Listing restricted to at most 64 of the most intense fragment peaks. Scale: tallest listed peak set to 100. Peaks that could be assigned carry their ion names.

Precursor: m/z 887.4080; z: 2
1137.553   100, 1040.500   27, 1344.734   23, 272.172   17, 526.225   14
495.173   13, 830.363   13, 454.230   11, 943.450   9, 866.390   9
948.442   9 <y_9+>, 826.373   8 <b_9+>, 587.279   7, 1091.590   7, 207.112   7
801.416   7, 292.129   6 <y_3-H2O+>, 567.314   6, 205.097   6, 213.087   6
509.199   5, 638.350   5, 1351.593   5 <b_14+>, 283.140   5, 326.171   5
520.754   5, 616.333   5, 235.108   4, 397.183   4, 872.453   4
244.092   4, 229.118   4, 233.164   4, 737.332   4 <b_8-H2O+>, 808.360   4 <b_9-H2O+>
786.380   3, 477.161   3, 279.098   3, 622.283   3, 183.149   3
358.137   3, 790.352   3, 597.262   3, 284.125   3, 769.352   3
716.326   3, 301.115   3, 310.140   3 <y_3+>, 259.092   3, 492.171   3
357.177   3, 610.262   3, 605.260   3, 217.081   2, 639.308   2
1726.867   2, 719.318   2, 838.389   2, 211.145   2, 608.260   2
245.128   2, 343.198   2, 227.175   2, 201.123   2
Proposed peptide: AAFGSSSFAPANNELFGS [low, 60%] / something else [low, 40%]

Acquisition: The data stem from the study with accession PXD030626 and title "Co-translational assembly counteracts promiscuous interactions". Source organism: Saccharomyces cerevisiae. Strep-Tactin affinity pull-down eluates reduced (TCEP), alkylated (IAA), S-trap tryptic digestion, OASIS desalting; nano-LC C18 (50 cm) 90 min gradient, data-dependent HCD on Orbitrap Fusion Lumos. The sample: material: affinity pull-down eluate. Digestion enzyme: trypsin. Instrument: Orbitrap Fusion Lumos. The peak lists were processed by MaxQuant, which moves fragments of known charge to their 1+ m/z.